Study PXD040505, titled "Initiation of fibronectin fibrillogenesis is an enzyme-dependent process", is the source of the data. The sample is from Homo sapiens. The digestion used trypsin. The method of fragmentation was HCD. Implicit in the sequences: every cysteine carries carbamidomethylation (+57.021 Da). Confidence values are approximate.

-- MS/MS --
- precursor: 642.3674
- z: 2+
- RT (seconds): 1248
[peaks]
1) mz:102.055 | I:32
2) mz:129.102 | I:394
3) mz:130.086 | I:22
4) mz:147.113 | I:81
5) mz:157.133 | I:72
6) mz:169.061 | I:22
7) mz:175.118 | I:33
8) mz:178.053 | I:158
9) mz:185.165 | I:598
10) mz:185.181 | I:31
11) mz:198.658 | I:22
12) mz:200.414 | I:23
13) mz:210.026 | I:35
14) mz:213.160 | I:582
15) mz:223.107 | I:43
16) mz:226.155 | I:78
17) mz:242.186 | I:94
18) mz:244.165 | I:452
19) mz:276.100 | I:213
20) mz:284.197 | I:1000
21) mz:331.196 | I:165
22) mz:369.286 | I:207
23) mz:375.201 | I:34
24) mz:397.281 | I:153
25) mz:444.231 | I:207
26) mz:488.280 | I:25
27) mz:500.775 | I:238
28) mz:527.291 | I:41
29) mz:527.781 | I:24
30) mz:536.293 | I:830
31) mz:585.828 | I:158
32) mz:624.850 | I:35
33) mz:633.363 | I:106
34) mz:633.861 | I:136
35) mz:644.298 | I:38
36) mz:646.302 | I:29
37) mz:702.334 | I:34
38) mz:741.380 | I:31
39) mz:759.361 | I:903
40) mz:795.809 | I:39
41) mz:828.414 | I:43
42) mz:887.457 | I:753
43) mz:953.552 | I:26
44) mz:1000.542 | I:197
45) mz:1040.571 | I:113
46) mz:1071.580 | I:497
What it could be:
  LVAIKGNQESPK | confident
Modifications: none
Explained intensity: 89%
Bond coverage: 9 of 11
Species: Homo sapiens
Neutral mass: 1282.720 Da
Order not fixed by the main ion series: N7-E9
Explained peaks: 147.113 = y1 | 244.165 = y2 | 331.196 = y3 | 702.334 = y6 | 759.361 = y7 | 887.457 = y8 | 444.231 = y8^2 | 1000.542 = y9 | 500.775 = y9^2 | 1071.580 = y10 | 536.293 = y10^2 | 585.828 = y11^2 | 213.160 = b2 | 284.197 = b3 | 397.281 = b4 | 1040.571 = b10 | 129.102 = y1-18 | 130.086 = y1-17 | 226.155 = y2-18 | 527.291 = y10-18^2 | 527.781 = y10-17^2 | 185.165 = a2 | 369.286 = a4 | 633.363 = p-18^2 | 633.861 = p-17^2 | 242.186 = internal IK | 102.055 = imm(E)